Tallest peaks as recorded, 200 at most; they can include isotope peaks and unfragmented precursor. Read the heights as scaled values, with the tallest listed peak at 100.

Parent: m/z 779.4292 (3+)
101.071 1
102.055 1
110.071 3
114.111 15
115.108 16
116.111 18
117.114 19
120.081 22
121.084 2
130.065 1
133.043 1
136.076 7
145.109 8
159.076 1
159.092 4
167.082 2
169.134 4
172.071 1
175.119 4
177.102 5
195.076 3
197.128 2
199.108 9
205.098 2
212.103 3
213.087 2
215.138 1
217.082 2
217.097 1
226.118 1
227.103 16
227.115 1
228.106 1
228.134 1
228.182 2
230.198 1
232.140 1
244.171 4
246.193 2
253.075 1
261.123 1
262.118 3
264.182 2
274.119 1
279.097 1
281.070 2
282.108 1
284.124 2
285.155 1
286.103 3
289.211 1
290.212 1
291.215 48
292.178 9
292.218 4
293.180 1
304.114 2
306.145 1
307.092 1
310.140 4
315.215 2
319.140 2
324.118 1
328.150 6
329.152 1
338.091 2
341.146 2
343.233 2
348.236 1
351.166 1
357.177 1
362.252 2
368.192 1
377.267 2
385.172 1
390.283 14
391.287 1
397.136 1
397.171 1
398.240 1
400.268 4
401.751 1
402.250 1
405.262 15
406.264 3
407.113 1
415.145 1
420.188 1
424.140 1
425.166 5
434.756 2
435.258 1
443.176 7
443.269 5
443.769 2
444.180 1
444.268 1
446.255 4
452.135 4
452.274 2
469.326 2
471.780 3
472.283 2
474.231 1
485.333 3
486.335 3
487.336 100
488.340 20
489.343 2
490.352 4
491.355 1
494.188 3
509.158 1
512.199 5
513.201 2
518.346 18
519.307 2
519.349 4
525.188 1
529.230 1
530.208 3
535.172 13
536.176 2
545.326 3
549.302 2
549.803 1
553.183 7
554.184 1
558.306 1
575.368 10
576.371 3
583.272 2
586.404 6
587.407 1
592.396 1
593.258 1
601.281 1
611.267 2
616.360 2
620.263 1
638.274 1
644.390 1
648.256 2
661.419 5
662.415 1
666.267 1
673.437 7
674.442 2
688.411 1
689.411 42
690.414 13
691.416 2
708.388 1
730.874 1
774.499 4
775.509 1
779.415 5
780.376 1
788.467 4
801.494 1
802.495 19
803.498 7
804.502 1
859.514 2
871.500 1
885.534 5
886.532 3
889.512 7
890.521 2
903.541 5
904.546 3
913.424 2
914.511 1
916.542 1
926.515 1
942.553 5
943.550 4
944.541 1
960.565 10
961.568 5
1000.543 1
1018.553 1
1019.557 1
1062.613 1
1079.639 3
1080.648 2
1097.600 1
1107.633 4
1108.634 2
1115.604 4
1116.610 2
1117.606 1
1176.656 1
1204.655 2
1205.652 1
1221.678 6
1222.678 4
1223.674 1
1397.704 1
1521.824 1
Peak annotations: y1 (291.215); y2 (390.283); y3 (487.336); y3++ (244.171); y4 (586.404); y5 (673.437); y6 (788.467); y7 (889.512); y8 (1018.553); y9 (1115.604); y9++ (558.306); b1 (292.178); b2 (405.262); b3 (518.346); b4 (575.368); b5 (689.411); b6 (802.495); b7 (903.541); b8 (960.565); b9 (1107.633); b10 (1221.678); y3-H2O (469.326); y7-H2O (871.500); y8-H2O (1000.543); y9-H2O (1097.600); y9-H2O++ (549.302); b7-H2O (885.534); b8-H2O (942.553); b10-NH3 (1204.655); a1 (264.182); a2 (377.267); a3 (490.352); a5 (661.419); a6 (774.499); a9 (1079.639); int TG (159.076); int VP-CO (169.134); int GN (172.071); int GF-CO (177.102); int VP (197.128); int PE-CO (199.108); int GF (205.098); int NP (212.103); int LT (215.138); int TD (217.082); int PE (227.103); int NL (228.134); int FN (262.118); int LGN (285.155); int TDS-H2O (286.103); int TDS (304.114); int TGF (306.145); int PET-H2O (310.140); int GFN (319.140); int PET (328.150); int NPE (341.146); int LLGN (398.240); int TGFN (420.188); int PETD (443.176); int PETDS (530.208); E immonium (102.055); F immonium (120.081); intact tag (145.109); tag reporter (114.111); tag reporter (115.108); tag reporter (116.111); tag reporter (117.114); F immonium iso1 (121.084); int PE iso1 (228.106); y1 iso1 (292.218); b1 iso1 (293.180); int PET iso1 (329.152); y2 iso1 (391.287); b2 iso1 (406.264); int PETD iso1 (444.180); y3 iso1 (488.340); y3 iso2 (489.343); a3 iso1 (491.355); b3 iso1 (519.349); y9-H2O++ iso1 (549.803); b4 iso1 (576.371); y4 iso1 (587.407); y5 iso1 (674.442); b5 iso1 (690.414); b5 iso2 (691.416); a6 iso1 (775.509); b6 iso1 (803.498); b6 iso2 (804.502); b7-H2O iso1 (886.532); y7 iso1 (890.521); b7 iso1 (904.546); b8-H2O iso1 (943.550); b8 iso1 (961.568); y8 iso1 (1019.557); a9 iso1 (1080.648); b9 iso1 (1108.634); y9 iso1 (1116.610); y9 iso2 (1117.606); b10-NH3 iso1 (1205.652); b10 iso1 (1222.678); b10 iso2 (1223.674)
What it could be:
* (itraq4)-FLLGNLTGFNPETDSVPVK(itraq4) (almost certain, 99%)
Mods: an iTRAQ 4-plex tag on the N-terminus and an iTRAQ 4-plex tag on K19 | Formula: C102[13C]6H170N24[15N]2O31 | Calculated monoisotopic mass: 2335.2667 Da | Backbone bonds with an ion: 18 of 18 | Source protein: Isoleucine--tRNA ligase, mitochondrial (Iars2, Q8BIJ6) | Location: 732-750 | Organism: Mus musculus | Order taken from the database: none

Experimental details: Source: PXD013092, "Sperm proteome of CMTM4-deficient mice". Sample source (organism): Mus musculus. Sample details: material: sperm; itraq mix: Cmtm4 knockout and wild type. Digestion was done with trypsin. Spectrometer: Q Exactive.